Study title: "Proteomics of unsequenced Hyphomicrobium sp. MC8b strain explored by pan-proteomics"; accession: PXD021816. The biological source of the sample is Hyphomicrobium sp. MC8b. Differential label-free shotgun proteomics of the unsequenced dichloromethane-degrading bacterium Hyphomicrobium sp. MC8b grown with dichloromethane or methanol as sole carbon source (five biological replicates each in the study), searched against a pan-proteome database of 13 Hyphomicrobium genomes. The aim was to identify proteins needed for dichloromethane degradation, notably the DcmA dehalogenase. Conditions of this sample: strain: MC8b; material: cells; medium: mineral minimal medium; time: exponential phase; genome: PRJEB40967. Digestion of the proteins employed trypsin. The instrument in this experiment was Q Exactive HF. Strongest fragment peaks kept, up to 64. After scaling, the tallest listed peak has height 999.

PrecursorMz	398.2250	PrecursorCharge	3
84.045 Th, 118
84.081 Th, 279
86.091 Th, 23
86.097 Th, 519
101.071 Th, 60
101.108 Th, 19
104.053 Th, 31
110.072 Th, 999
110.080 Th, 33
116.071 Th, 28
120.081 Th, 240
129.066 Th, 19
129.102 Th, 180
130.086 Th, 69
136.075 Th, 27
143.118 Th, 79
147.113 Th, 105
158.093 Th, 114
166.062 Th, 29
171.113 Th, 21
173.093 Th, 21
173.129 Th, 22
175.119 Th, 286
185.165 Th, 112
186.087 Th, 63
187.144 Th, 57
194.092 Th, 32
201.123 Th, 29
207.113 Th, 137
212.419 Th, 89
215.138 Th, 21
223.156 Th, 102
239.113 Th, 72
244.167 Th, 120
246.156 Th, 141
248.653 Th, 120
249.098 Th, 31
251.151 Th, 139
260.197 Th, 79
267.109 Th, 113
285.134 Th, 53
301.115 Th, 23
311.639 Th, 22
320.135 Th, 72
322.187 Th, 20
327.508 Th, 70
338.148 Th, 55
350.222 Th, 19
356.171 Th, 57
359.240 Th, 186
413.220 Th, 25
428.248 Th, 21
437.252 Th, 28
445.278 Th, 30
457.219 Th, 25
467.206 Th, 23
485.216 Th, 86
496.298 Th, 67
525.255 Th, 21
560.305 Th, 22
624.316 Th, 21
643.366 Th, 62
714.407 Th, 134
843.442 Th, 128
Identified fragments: y1 +R 175.119, y2 +A 246.156, y3 +I 359.240, y4 +H 496.298, y4++ 248.653, y5 +F 643.366, y5++ 322.187, y6 +A 714.407, y7 +E 843.442, y8+++ +H 327.508, b3 +VLH 350.222, y1-NH3 158.093, y7-H2O++ 413.220, a2 185.165, internal-LH-CO 223.156, internal-HE-CO 239.113, internal-HE-H2O 249.098, internal-LH 251.151, internal-HE 267.109, internal-FH 285.134, internal-HEA-H2O 320.135, internal-HEA 338.148, internal-AFH 356.171, internal-HEAF 485.216, Imm-E-H2O 84.045, Imm-L/I 86.097, Imm-H 110.072, Imm-F 120.081
ID: VLHEAFHIAR 99%
Chemical formula: C55H85N17O13 | Cleavages seen: 8 of 9 | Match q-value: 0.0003 | From protein: Acetolactate synthase (HYPDE_33398, U3GML9) | Measured neutral mass: 1191.653 Da